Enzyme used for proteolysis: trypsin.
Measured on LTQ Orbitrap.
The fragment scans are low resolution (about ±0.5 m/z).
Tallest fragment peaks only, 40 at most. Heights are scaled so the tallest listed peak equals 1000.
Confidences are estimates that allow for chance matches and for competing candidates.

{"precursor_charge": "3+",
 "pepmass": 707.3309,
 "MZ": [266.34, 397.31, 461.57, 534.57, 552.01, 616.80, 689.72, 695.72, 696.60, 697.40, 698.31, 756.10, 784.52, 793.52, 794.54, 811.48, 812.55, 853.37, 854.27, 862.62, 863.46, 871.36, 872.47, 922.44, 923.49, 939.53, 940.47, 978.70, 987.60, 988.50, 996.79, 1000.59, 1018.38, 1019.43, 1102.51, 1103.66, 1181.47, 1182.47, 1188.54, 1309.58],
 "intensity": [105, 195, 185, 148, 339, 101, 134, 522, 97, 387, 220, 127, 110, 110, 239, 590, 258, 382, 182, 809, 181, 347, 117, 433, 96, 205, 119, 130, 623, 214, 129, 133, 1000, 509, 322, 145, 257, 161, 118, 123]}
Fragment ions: 397.31 = y3, 552.01 = y9 2+, 616.80 = y10-NH3 2+ or y10-H2O 2+, 697.40 = y6, 698.31 = y6 M+1, 756.10 = b13 2+, 793.52 = y7-H2O, 811.48 = y7, 812.55 = y7 M+1, 862.62 = y15 2+ or b15 2+, 871.36 = b8, 872.47 = b8 M+1, 922.44 = y8-NH3, 923.49 = y8-NH3 M+1, 939.53 = y8, 940.47 = y8 M+1, 987.60 = b17 2+, 1018.38 = b9, 1019.43 = b9 M+1, 1102.51 = y9, 1103.66 = y9 M+1, 1181.47 = b10, 1182.47 = b10 M+1, 1309.58 = b11
Best hit: (-17.03)-QREEGNSSFYQNSNVLHK
ID confidence: very strong, 99%
Modified residues: cyclisation to pyroglutamate on the N-terminus | Elemental formula: C90H134N28O32 | Precursor error: -0.5 ppm | Explained intensity: 72% | Bonds covered: 8 of 17 | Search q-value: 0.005 | Neutral mass: 2118.971 Da | Order not fixed by the main ion series: Q1-S8, N14-V15, L16-H17